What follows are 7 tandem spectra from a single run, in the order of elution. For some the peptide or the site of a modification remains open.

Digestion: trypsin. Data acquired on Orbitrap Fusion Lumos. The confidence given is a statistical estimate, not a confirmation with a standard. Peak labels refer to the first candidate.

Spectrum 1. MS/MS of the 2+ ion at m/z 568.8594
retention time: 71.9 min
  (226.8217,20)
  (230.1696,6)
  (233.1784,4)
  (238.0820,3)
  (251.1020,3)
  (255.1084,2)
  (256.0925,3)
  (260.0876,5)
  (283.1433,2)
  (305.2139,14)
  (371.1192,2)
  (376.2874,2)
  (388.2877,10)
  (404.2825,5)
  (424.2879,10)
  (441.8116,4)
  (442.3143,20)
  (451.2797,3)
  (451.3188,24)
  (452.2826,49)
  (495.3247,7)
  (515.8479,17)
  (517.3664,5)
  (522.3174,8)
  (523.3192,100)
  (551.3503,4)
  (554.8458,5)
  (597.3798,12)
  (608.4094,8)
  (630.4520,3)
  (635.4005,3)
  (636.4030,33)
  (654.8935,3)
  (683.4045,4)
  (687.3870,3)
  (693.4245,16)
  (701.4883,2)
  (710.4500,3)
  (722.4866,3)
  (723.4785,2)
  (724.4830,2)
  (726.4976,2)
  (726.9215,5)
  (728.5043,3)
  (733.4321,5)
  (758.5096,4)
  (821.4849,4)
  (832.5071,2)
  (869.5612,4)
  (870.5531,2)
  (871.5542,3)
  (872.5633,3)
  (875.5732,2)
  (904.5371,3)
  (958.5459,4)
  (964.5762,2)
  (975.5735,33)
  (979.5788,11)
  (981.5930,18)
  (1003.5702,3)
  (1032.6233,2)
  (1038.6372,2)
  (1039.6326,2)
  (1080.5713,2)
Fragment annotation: 733.4321 (y7) | 404.2825 (b1) | 517.3664 (b2) | 630.4520 (b3) | 701.4883 (b4) | 758.5096 (b5) | 376.2874 (a1) | 305.2139 (intact tag)
Possible sequences:
1) [TMTpro]-VIIAGFGR, probability 0.70
2) none of these, probability 0.30
Likely co-fragmented peptide: [TMTpro]-FAIGQSGDYFK[TMTpro]K[TMTpro] (4+), giving 451.3188 (y1) | 523.3192 (b2) | 636.4030 (b3) | 693.4245 (b4) | 821.4849 (b5) | 1080.5713 (b8)

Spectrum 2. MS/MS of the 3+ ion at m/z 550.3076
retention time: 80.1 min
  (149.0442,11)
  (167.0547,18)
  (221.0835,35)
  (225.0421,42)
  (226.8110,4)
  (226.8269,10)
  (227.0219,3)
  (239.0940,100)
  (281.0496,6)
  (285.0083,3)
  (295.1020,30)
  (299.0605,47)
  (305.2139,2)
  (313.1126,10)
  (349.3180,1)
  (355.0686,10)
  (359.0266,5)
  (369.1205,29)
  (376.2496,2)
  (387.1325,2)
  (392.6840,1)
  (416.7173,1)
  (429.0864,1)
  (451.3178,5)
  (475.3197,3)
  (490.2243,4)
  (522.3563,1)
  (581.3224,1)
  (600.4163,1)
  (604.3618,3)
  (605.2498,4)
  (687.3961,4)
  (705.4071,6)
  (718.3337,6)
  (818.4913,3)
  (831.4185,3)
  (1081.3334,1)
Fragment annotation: 490.2243 (y4) | 605.2498 (y5) | 718.3337 (y6) | 831.4185 (y7) | 376.2496 (b1) | 475.3197 (b2) | 604.3618 (b3) | 705.4071 (b4) | 818.4913 (b5) | 687.3961 (b4-18) | 305.2139 (intact tag)
Possible sequences:
1) [TMTpro]-AVETLILDEADR, probability 0.90
Stretches of unproven order: E9-R12

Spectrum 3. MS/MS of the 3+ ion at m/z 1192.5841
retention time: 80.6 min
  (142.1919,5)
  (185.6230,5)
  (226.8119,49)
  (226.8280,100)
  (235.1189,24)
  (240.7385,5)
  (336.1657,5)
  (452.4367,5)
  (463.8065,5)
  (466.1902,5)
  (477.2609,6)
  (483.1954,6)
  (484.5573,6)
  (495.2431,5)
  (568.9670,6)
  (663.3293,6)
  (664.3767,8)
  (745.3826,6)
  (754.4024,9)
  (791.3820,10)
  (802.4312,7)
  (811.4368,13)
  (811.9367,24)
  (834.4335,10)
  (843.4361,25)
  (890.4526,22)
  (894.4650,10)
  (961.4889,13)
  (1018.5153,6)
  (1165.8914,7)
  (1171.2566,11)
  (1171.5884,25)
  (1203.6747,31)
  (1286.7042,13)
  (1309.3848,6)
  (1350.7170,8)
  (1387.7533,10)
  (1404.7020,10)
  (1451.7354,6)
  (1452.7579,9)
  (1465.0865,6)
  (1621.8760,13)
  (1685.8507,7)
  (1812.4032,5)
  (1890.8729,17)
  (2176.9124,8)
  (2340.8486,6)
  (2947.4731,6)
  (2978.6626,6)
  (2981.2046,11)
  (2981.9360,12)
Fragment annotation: 664.3767 (y6) | 894.4650 (y8) | 1203.6747 (y11) | 1350.7170 (y12) | 1451.7354 (y13) | 1685.8507 (y15) | 843.4361 (y15(2+)) | 477.2609 (b2) | 663.3293 (b4) | 791.3820 (b5) | 890.4526 (b6) | 961.4889 (b7) | 1018.5153 (b8) | 1404.7020 (b12) | 1890.8729 (b16) | 1286.7042 (y12-64) | 1387.7533 (y13-64) | 1621.8760 (y15-64) | 811.4368 (y15-64(2+)) | 834.4335 (y15-18(2+)) | 1171.2566 (parent-64(3+)) | 336.1657 (internal PHT) | 811.9367 (y15-64(2+) M+1) | 1171.5884 (parent-64(3+) M+1)
Possible sequences:
1) [TMTpro]-GDGEQVAGGETVANWDPHTM[Oxidation]PVITEVSGFVR, probability 0.90
Stretches of unproven order: G1-D2, G3-E4, G9-V12, A13-D16, P17-H18, P21-I23, T24-E25, V26-R31

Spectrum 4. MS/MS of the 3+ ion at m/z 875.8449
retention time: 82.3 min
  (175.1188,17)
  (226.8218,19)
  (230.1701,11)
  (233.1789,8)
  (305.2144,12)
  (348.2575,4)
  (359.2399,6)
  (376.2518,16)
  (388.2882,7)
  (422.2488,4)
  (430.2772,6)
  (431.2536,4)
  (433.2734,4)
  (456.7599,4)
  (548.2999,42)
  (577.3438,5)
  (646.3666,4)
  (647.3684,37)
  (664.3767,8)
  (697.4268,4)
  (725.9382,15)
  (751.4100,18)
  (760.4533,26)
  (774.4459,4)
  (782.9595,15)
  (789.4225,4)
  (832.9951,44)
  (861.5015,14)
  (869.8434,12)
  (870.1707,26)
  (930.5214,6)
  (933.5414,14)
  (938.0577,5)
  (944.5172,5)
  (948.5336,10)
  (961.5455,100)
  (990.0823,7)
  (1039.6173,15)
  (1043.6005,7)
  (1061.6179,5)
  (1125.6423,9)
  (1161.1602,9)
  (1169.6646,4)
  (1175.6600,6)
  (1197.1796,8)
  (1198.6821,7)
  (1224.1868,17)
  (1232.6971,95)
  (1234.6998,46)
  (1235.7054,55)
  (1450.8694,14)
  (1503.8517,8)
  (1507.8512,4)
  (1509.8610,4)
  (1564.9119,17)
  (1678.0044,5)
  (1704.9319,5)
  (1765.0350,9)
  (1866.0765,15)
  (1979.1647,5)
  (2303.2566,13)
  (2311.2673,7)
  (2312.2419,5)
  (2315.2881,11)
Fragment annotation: 175.1188 (y1) | 359.2399 (y3) | 430.2772 (y4) | 577.3438 (y5) | 664.3767 (y6) | 751.4100 (y7) | 961.5455 (y9) | 697.4268 (y10(2+)) | 1450.8694 (y11) | 725.9382 (y11(2+)) | 1564.9119 (y12) | 782.9595 (y12(2+)) | 1678.0044 (y13) | 1765.0350 (y14) | 1866.0765 (y15) | 933.5414 (y15(2+)) | 1979.1647 (y16) | 990.0823 (y16(2+)) | 1039.6173 (y17(2+)) | 1125.6423 (y19(2+)) | 376.2518 (b1) | 433.2734 (b2) | 548.2999 (b3) | 647.3684 (b4) | 760.4533 (b5) | 861.5015 (b6) | 948.5336 (b7) | 1061.6179 (b8) | 1175.6600 (b9) | 832.9951 (b11(2+)) | 938.0577 (b13(2+)) | 1169.6646 (b18(2+)) | 646.3666 (y6-18) | 944.5172 (y9-17) | 774.4459 (y12-17(2+)) | 930.5214 (b7-18) | 1043.6005 (b8-18) | 1161.1602 (b18-17(2+)) | 348.2575 (a1) | 869.8434 (parent-18(3+)) | 870.1707 (parent-17(3+)) | 305.2144 (intact tag)
Possible sequences:
1) [TMTpro]-AGDVITSLNGK[TMTpro]PISSFAALR, probability 0.99
Stretches of unproven order: P12-I13

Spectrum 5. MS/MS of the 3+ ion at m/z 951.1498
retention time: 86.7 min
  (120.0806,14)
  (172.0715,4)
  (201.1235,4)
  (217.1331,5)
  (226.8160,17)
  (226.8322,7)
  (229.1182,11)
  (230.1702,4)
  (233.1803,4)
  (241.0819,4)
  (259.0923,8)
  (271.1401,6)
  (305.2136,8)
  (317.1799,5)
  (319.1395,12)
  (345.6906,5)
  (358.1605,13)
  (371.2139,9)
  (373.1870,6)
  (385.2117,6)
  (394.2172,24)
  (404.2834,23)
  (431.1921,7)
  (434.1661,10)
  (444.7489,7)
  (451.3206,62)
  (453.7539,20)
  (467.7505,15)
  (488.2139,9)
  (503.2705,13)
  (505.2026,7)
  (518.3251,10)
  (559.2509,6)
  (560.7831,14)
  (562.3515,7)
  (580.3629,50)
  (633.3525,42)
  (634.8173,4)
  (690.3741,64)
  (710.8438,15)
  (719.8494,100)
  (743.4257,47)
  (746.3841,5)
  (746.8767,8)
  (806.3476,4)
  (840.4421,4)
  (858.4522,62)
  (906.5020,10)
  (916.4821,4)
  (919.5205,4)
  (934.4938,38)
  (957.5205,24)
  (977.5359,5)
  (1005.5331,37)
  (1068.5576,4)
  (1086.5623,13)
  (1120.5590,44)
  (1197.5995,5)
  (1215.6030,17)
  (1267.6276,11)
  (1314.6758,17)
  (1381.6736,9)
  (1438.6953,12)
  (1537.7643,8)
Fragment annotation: 451.3206 (y1) | 580.3629 (y2) | 743.4257 (y3) | 858.4522 (y4) | 957.5205 (y5) | 1086.5623 (y6) | 1215.6030 (y7) | 1314.6758 (y8) | 404.2834 (b1) | 518.3251 (b2) | 633.3525 (b3) | 690.3741 (b4) | 934.4938 (b6) | 1005.5331 (b7) | 1120.5590 (b8) | 1267.6276 (b9) | 1381.6736 (b10) | 1438.6953 (b11) | 1537.7643 (b12) | 562.3515 (y2-18) | 840.4421 (y4-18) | 1068.5576 (y6-18) | 1197.5995 (y7-18) | 916.4821 (b6-18) | 906.5020 (a6) | 977.5359 (a7) | 172.0715 (internal NG) | 201.1235 (internal VE-28) | 229.1182 (internal VE) | 241.0819 (internal EE-18) | 259.0923 (internal EE) | 271.1401 (internal NGV) | 319.1395 (internal FNG) | 358.1605 (internal VEE) | 373.1870 (internal GPFA) | 431.1921 (internal PFAD) | 434.1661 (internal DFNG) | 120.0806 (immonium F) | 305.2136 (intact tag)
Possible sequences:
1) [TMTpro]-VNDGPFADFNGVVEEVDYEK[TMTpro], probability 0.99
Stretches of unproven order: P5-F6

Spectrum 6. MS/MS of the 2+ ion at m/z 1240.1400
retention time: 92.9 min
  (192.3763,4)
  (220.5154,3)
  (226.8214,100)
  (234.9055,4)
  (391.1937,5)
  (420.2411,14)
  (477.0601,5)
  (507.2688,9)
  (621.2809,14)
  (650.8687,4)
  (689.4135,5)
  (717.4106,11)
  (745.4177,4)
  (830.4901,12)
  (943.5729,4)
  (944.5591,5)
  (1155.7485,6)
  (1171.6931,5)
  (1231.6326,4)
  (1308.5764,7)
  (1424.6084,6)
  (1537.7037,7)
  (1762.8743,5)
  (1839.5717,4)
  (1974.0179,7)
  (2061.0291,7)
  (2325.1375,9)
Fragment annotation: 391.1937 (y3) | 621.2809 (y5) | 1308.5764 (y12) | 1762.8743 (y16) | 420.2411 (b1) | 507.2688 (b2) | 717.4106 (b4) | 830.4901 (b5) | 943.5729 (b6) | 1171.6931 (b8) | 689.4135 (a4) | 1231.6326 (parent-17(2+))
Possible sequences:
1) [TMTpro]-DSPILILDEATSALDTESER, probability 0.90
Stretches of unproven order: P3-I4, L7-D8, E9-D15, T16-E17, S18-R20

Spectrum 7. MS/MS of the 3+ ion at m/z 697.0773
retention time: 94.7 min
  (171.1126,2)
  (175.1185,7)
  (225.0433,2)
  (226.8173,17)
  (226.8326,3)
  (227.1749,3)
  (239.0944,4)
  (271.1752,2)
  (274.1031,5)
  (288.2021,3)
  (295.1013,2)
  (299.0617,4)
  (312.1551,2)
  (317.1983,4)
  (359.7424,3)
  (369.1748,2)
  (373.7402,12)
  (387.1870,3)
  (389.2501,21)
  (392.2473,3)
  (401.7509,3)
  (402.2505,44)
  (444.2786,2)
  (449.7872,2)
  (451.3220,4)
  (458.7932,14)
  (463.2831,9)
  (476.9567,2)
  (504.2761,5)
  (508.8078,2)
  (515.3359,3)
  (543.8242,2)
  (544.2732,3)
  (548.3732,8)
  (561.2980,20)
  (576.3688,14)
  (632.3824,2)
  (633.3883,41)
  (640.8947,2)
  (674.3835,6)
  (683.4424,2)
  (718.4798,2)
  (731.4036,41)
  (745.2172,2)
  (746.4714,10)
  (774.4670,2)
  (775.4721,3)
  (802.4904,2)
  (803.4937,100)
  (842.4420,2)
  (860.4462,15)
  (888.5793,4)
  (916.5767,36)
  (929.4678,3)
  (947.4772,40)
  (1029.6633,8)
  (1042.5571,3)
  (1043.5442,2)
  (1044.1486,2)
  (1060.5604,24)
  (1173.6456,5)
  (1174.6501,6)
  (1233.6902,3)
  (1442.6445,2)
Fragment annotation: 175.1185 (y1) | 288.2021 (y2) | 389.2501 (y3) | 504.2761 (y4) | 561.2980 (y5) | 674.3835 (y6) | 731.4036 (y7) | 860.4462 (y8) | 947.4772 (y9) | 1060.5604 (y10) | 1173.6456 (y11) | 392.2473 (b1) | 463.2831 (b2) | 576.3688 (b3) | 633.3883 (b4) | 746.4714 (b5) | 803.4937 (b6) | 916.5767 (b7) | 1029.6633 (b8) | 271.1752 (y2-17) | 544.2732 (y5-17) | 842.4420 (y8-18) | 929.4678 (y9-18) | 1042.5571 (y10-18) | 1043.5442 (y10-17) | 548.3732 (a3) | 718.4798 (a5) | 888.5793 (a7) | 171.1126 (internal IG) | 227.1749 (internal LL) | 274.1031 (internal SEG) | 387.1870 (internal LSEG) | 1174.6501 (y11 M+1)
Possible sequences:
1) [TMTpro]-SAIGLGLLLSEGIGDTLR, probability 0.99
Stretches of unproven order: none